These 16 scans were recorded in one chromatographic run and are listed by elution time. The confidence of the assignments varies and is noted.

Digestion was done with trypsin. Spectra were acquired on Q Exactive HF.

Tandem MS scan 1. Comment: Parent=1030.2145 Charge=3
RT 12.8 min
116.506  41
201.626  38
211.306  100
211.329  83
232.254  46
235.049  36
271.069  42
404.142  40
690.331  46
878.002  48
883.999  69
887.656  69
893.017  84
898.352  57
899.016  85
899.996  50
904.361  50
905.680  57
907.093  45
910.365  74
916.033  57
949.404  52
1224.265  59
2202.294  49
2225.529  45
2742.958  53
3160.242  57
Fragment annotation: none made
Sequence: no reliable match
Precursor neutral mass: 3087.622 Da

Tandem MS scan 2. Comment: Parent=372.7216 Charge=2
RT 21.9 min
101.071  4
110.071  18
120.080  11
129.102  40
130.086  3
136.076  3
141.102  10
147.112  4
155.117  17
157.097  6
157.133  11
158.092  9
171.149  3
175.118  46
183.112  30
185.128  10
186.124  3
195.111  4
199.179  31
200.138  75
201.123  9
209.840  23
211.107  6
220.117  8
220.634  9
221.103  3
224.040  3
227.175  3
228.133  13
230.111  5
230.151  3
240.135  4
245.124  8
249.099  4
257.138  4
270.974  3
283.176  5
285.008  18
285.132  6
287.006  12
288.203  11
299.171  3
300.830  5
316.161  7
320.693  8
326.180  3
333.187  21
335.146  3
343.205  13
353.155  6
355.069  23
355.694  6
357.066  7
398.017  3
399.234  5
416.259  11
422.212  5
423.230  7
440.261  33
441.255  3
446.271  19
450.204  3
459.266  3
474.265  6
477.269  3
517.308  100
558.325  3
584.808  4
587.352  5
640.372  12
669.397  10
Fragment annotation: 158.092 -> y1-17; 175.118 -> y1; 200.138 -> a2; 211.107 -> b2-17; 228.133 -> b2; 245.124 -> y2-17; 299.171 -> b3; 316.161 -> y3-17; 333.187 -> y3; 446.271 -> y4; 517.308 -> y5
Sequence: NIAIASR
P(correct): 0.35
Precursor neutral mass: 743.429 Da

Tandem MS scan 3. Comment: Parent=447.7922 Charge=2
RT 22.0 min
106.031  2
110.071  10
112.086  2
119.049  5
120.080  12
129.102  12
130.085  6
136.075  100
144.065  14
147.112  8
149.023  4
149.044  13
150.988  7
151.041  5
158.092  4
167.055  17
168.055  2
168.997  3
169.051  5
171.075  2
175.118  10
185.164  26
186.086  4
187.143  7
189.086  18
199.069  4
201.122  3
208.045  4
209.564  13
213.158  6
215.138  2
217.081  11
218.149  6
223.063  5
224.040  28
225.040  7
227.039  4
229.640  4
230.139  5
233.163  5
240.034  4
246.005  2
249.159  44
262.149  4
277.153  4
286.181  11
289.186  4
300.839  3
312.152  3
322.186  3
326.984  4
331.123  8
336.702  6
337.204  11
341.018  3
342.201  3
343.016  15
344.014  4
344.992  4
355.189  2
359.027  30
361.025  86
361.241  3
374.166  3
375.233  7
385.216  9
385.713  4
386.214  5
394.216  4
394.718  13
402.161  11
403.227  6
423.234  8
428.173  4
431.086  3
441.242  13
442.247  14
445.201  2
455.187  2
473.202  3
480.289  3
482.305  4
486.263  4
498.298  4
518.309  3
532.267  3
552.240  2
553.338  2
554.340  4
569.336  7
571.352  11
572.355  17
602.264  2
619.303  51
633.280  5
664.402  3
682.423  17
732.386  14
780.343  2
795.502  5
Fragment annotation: 110.071 -> imm(H); 129.102 -> y1-18; 130.085 -> y1-17; 147.112 -> y1; 185.164 -> a2; 201.122 -> y2-17; 213.158 -> b2; 218.149 -> y2; 569.336 -> y5; 664.402 -> y6-18; 682.423 -> y6; 795.502 -> y7
Sequence: VLLTLHAK
P(correct): 0.70
Precursor neutral mass: 893.570 Da
Looks chimeric with: YLSENAAK/2 at m/z 448.23, with 277.153 -> b2; 289.186 -> y3; 403.227 -> y4; 532.267 -> y5; 619.303 -> y6; 732.386 -> y7

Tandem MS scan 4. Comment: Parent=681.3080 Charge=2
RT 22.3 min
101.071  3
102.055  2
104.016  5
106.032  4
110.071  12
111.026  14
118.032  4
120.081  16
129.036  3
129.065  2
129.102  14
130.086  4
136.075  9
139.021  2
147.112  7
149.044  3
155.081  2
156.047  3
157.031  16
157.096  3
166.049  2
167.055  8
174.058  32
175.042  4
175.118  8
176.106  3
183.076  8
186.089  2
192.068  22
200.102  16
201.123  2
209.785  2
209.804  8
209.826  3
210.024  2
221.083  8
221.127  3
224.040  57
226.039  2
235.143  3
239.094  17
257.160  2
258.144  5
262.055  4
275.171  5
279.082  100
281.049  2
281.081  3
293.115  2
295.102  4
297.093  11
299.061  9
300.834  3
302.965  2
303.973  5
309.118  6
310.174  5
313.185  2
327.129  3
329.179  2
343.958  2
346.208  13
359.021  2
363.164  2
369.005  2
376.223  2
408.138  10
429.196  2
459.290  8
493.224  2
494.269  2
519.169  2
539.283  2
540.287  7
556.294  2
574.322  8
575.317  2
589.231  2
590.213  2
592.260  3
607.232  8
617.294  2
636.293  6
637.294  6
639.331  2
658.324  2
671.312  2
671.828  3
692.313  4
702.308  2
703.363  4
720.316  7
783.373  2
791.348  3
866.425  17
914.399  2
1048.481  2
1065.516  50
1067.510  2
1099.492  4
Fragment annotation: none made
Sequence: not identified
Precursor neutral mass: 1360.601 Da

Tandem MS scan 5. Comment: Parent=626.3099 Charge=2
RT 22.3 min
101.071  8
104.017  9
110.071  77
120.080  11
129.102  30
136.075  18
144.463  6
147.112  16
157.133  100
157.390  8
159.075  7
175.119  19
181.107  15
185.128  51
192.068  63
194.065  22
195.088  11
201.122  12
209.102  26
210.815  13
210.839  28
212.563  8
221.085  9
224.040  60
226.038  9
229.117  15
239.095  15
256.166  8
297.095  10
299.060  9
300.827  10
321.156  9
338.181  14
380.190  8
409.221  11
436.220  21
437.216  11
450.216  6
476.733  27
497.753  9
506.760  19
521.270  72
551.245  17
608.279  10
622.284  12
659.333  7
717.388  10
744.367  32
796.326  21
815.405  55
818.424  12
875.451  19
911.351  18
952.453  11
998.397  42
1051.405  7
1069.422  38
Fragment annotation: 110.071 -> imm(H); 120.080 -> imm(F); 136.075 -> imm(Y); 175.119 -> y1; 201.122 -> a2; 229.117 -> b2; 321.156 -> y2-17; 338.181 -> y2; 409.221 -> a4; 437.216 -> b4; 476.733 -> y8^2; 744.367 -> y6; 815.405 -> y7; 952.453 -> y8
Sequence: VEAHATTGFYR
P(correct): 0.90
Error: +0.7 ppm; Matched intensity: 26%; Bond coverage: 6 of 10; Precursor neutral mass: 1250.605 Da; Order not fixed by the main ion series: V1-E2, T6-F9

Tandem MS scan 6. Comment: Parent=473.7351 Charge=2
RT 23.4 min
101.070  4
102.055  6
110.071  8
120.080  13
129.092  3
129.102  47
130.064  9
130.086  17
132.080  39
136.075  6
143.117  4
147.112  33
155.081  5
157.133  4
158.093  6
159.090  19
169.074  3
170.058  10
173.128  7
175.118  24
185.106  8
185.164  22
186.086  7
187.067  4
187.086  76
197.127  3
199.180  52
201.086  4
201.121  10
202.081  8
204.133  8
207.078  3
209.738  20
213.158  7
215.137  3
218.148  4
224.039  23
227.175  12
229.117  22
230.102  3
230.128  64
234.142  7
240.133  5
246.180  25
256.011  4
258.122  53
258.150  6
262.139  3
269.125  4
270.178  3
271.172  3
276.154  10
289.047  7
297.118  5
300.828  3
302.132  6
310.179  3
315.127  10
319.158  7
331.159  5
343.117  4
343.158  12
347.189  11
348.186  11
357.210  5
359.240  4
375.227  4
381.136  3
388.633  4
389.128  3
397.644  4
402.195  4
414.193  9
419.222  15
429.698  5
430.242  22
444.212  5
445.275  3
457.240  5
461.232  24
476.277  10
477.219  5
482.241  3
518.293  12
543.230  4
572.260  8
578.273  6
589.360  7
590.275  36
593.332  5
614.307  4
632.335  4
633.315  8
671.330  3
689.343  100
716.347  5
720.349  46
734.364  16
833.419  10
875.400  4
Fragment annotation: 102.055 -> imm(E); 129.102 -> y1-18; 130.086 -> y1-17; 147.112 -> y1; 159.090 -> imm(W); 230.128 -> a2; 258.122 -> b2; 276.154 -> y2; 297.118 -> internal ENA-18; 315.127 -> internal ENA; 343.158 -> internal VEN; 347.189 -> y3; 414.193 -> internal VENA; 429.698 -> y7-17^2; 461.232 -> y4; 572.260 -> y5-18; 590.275 -> y5; 671.330 -> y6-18; 689.343 -> y6
Sequence: AWVENAEK
P(correct): 0.95
Error: +0.1 ppm; Matched intensity: 38%; Bond coverage: 6 of 7; Precursor neutral mass: 945.456 Da; Order not fixed by the main ion series: A1-W2
Looks chimeric with: LLSDVANSK/2 at m/z 473.76, with 227.175 -> b2; 234.142 -> y2; 348.186 -> y3; 419.222 -> y4; 518.293 -> y5; 633.315 -> y6; 720.349 -> y7

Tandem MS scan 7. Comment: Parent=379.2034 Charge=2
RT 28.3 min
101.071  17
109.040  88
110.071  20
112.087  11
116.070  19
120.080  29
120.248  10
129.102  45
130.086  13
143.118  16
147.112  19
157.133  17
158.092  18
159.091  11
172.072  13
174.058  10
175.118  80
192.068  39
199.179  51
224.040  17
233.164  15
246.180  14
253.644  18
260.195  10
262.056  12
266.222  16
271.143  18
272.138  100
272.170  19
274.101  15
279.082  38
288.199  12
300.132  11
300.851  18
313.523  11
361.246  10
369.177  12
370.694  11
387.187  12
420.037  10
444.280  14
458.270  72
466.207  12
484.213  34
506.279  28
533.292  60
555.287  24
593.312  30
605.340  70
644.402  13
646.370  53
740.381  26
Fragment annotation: none made
Sequence: no confident match
Precursor neutral mass: 756.392 Da

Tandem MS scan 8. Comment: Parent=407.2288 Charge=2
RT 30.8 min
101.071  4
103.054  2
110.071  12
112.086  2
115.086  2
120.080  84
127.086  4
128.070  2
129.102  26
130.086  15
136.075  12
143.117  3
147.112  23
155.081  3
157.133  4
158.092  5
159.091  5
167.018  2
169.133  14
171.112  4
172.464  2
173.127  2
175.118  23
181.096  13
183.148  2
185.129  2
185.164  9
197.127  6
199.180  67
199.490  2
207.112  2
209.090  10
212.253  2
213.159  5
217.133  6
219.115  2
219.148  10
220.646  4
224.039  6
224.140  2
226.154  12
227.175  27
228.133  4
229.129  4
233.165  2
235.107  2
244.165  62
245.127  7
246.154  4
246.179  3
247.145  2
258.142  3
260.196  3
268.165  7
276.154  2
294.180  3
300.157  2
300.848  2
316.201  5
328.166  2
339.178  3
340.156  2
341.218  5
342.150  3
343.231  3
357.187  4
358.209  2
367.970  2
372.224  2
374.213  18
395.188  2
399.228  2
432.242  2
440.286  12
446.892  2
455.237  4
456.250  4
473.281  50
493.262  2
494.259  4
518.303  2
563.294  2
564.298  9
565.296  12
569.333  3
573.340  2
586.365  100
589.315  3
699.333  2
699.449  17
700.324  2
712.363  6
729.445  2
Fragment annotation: none made
Sequence: unassigned
Precursor neutral mass: 812.443 Da

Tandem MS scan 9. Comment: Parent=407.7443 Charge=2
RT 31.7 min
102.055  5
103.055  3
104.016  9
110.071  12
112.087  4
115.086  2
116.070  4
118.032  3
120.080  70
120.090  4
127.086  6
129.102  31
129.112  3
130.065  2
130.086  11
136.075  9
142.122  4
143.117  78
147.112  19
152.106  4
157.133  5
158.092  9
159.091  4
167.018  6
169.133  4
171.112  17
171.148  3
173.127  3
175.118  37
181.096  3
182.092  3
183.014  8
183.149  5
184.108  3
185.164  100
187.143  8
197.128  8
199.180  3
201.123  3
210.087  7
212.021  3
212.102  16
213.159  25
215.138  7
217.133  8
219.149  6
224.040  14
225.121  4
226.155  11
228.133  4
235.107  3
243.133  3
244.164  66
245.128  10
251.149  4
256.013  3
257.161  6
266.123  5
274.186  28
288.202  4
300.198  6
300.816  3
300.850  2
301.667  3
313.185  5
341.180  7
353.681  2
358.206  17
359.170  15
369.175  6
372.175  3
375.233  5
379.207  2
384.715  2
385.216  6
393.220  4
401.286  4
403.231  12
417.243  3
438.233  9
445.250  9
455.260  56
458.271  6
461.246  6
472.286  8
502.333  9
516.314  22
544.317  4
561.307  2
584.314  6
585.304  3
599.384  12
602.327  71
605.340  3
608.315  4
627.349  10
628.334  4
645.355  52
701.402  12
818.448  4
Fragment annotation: 120.080 -> imm(F); 129.102 -> y1-18; 130.086 -> y1-17; 147.112 -> y1; 184.108 -> internal PN-28; 185.164 -> a2; 212.102 -> internal PN; 213.159 -> b2; 217.133 -> internal FP-28; 226.155 -> y2-18; 228.133 -> y4^2; 244.164 -> y2; 245.128 -> internal FP; 301.667 -> y5^2; 341.180 -> y3-17; 358.206 -> y3; 359.170 -> internal FPN; 438.233 -> y4-17; 455.260 -> y4; 585.304 -> y5-17; 602.327 -> y5; 701.402 -> y6
Sequence: LVFPNPK
P(correct): 0.95
Error: -1.0 ppm; Matched intensity: 48%; Bond coverage: 6 of 6; Precursor neutral mass: 813.474 Da; Order not fixed by the main ion series: none

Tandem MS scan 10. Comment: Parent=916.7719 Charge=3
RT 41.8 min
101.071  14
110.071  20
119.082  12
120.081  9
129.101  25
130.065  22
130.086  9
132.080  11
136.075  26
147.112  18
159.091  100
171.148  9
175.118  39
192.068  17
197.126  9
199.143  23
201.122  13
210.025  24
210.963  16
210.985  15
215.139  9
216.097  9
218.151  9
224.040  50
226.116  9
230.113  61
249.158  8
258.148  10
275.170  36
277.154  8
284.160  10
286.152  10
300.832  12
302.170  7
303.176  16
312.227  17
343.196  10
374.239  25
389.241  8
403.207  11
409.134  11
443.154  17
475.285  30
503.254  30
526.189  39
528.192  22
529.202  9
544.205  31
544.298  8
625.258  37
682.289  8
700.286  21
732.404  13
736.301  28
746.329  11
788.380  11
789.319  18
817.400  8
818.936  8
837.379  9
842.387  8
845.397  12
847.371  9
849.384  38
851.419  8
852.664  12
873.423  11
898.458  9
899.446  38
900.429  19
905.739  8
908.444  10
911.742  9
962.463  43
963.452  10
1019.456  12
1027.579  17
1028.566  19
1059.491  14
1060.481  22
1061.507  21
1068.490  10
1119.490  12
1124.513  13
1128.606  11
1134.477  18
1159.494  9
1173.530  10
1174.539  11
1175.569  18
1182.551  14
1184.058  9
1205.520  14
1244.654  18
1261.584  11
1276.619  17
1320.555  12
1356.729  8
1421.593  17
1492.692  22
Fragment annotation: none made
Sequence: not identified
Precursor neutral mass: 2747.294 Da

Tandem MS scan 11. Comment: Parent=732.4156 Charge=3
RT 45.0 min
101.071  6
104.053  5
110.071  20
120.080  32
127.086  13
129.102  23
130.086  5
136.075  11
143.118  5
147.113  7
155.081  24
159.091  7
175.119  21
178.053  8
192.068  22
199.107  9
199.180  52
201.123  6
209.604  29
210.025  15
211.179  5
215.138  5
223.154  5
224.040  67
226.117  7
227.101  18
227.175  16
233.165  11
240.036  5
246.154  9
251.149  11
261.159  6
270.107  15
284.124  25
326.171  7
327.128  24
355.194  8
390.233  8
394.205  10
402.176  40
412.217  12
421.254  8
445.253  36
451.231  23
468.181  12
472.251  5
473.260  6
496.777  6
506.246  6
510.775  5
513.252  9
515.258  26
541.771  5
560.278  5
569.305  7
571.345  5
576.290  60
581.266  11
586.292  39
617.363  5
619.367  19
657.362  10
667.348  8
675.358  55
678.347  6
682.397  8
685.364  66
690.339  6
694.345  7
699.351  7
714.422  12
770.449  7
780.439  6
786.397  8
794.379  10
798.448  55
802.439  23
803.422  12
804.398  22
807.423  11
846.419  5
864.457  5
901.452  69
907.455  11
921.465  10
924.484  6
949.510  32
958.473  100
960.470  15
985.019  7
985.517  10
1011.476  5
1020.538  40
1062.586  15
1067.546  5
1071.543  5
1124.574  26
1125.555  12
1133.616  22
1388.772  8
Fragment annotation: 110.071 -> imm(H); 120.080 -> imm(F); 129.102 -> y1-18; 130.086 -> y1-17; 147.113 -> y1; 199.180 -> a2; 227.175 -> b2; 390.233 -> y3; 510.775 -> b10^2; 617.363 -> y5; 694.345 -> b6; 802.439 -> y7; 807.423 -> b7; 864.457 -> b8; 921.465 -> b9; 949.510 -> y8; 985.019 -> y18^2; 985.517 -> y18^2 iso1; 1020.538 -> b10; 1062.586 -> y9; 1133.616 -> b11; 1388.772 -> y13
Sequence: LITDNHIGGVILFANNLKDK
P(correct): 0.90
Error: +6.4 ppm; Matched intensity: 22%; Bond coverage: 12 of 19; Precursor neutral mass: 2194.225 Da; Order not fixed by the main ion series: T3-H6, A14-N15, N16-L17, K18-D19
Looks chimeric with: TYHIAVLPGDGIGPEVMAQAR/3 at m/z 732.38, with 175.119 -> y1; 246.154 -> y2; 402.176 -> b3; 445.253 -> y4; 515.258 -> b4; 576.290 -> y5; 586.292 -> b5; 675.358 -> y6; 685.364 -> b6; 798.448 -> b7; 804.398 -> y7; 901.452 -> y8; 958.473 -> y9; 1067.546 -> b10; 1124.574 -> b11

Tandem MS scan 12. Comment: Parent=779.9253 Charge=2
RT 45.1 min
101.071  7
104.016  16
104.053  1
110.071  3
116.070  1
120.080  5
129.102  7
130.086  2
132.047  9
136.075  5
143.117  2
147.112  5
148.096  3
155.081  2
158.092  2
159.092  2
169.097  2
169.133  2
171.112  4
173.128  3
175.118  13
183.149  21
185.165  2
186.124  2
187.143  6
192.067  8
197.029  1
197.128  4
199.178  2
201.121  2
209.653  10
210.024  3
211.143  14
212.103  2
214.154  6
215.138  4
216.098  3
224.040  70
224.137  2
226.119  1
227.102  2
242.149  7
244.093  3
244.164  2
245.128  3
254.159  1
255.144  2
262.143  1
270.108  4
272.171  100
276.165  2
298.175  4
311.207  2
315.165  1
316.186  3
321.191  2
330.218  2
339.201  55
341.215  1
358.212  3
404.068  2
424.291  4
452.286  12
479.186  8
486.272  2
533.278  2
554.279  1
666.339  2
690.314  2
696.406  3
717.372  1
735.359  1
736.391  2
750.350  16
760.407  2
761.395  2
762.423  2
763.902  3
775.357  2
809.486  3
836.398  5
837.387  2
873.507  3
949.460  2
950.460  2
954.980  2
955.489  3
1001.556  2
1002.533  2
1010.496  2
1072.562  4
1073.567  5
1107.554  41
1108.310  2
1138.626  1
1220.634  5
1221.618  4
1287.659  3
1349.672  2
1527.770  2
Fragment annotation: none made
Sequence: no peptide assigned
Precursor neutral mass: 1557.836 Da

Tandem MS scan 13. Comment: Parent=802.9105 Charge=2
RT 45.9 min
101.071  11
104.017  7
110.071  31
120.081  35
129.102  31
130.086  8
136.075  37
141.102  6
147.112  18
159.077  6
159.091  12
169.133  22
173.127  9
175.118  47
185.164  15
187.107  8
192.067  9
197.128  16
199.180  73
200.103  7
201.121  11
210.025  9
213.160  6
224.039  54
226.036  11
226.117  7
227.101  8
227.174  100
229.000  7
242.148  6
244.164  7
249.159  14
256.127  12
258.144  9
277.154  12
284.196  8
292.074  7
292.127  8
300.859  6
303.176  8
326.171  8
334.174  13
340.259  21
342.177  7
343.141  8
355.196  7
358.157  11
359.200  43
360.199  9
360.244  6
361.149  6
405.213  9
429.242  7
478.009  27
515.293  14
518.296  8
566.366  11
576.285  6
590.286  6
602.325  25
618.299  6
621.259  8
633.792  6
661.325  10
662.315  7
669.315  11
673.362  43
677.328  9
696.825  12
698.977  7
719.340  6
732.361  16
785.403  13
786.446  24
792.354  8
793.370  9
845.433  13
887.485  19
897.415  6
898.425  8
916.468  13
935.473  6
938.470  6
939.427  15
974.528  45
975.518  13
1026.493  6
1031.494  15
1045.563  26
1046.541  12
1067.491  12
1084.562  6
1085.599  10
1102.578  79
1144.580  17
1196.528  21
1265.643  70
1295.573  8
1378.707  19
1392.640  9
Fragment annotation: 101.071 -> imm(Q); 120.081 -> imm(F); 159.091 -> imm(W); 175.118 -> y1; 185.164 -> a2; 213.160 -> b2; 576.285 -> y4; 677.328 -> y5; 696.825 -> y11^2; 792.354 -> y6; 939.427 -> y7; 1067.491 -> y8; 1196.528 -> y9; 1295.573 -> y10; 1392.640 -> y11
Sequence: VLPVEQFDTQSWR
P(correct): 0.90
Error: +4.4 ppm; Matched intensity: 14%; Bond coverage: 9 of 12; Precursor neutral mass: 1603.806 Da; Order not fixed by the main ion series: V1-L2, Q10-W12

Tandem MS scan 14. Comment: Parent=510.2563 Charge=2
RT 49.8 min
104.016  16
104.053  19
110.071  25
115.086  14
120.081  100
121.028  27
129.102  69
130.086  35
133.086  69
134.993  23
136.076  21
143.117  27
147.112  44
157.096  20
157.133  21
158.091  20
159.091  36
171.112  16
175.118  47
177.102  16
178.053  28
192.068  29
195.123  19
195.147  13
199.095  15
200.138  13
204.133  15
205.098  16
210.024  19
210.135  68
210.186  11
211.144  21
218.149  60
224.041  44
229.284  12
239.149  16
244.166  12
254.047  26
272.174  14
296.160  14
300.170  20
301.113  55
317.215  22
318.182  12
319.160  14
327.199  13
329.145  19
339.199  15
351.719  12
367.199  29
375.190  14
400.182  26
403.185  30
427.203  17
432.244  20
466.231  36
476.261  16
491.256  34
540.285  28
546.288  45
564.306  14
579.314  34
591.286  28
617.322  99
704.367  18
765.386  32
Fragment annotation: none made
Sequence: unidentified
Precursor neutral mass: 1018.498 Da

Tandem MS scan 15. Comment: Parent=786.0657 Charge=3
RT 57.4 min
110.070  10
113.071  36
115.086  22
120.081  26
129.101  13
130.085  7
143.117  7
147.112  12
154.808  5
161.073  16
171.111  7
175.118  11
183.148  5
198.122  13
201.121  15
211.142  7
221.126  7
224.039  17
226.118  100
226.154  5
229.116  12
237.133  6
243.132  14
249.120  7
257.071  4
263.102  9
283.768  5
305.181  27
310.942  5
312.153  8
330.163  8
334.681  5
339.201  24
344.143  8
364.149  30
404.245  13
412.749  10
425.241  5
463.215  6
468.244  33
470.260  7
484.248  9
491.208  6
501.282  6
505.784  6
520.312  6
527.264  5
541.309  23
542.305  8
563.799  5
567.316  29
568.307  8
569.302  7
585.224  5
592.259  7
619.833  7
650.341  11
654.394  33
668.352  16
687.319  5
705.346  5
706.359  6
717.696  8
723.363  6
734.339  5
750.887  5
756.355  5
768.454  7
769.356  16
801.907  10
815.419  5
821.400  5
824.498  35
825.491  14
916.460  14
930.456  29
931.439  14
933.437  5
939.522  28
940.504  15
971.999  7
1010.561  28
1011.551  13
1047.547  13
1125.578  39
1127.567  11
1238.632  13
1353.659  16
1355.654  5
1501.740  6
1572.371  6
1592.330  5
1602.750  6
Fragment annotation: none made
Sequence: no confident match
Precursor neutral mass: 2355.175 Da

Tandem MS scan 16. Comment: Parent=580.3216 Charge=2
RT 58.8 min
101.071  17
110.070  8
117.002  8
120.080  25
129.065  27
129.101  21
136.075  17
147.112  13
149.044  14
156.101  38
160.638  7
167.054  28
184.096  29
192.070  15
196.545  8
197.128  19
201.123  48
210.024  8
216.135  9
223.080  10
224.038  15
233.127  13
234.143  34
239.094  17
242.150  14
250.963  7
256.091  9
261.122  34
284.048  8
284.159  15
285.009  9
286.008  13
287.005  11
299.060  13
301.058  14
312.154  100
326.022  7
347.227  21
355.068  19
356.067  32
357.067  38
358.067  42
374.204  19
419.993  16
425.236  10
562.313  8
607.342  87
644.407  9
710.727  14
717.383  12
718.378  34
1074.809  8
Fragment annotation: none made
Sequence: no peptide assigned
Precursor neutral mass: 1158.629 Da